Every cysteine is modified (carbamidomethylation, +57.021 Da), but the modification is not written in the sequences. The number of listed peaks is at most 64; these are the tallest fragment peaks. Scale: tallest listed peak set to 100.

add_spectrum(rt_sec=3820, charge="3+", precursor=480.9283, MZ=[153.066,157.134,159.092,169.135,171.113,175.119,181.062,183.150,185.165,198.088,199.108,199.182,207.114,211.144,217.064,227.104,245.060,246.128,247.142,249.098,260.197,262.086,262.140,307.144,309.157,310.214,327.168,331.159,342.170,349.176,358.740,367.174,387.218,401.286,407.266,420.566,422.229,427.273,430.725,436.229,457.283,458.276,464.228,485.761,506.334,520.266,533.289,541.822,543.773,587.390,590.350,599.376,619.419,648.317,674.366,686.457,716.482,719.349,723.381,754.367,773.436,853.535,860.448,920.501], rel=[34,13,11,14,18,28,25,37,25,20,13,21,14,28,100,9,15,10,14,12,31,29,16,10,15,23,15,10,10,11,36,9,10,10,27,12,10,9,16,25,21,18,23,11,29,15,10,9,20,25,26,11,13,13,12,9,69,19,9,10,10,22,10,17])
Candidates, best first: {"M(ox)NPTQHPIVFLK": 0.99}
PTMs: oxidation on M1; Calculated monoisotopic mass: 1439.7595 Da; Error: +2.5 ppm; Matched intensity: 31%; Stretches of unproven order: M1-N2, T4-Q5, L11-K12
Fragment assignments: 198.088: b2-CH4SO; 245.060: b2-NH3; 260.197: y2; 262.086: b2; 309.157: internal-PTQ-H2O; 310.214: y5²⁺; 327.168: internal-PTQ; 358.740: y6²⁺; 367.174: internal-TQH; 407.266: y3; 427.273: y7²⁺; 457.283: internal-PIVF; 464.228: internal-PTQH; 506.334: y4; 541.822: y9²⁺; 590.350: y10²⁺; 619.419: y5; 674.366: internal-PTQHPI; 853.535: y7

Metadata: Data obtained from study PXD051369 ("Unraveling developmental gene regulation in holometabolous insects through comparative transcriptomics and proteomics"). The sample was obtained from Bombyx mori. Conditions of this sample: material: whole animal; time: pupa, day 3 post-pupation; stage: pupa. The proteins underwent trypsin digestion. The peptide ions were fragmented by HCD; the mass spectrometer was Orbitrap Exploris 480.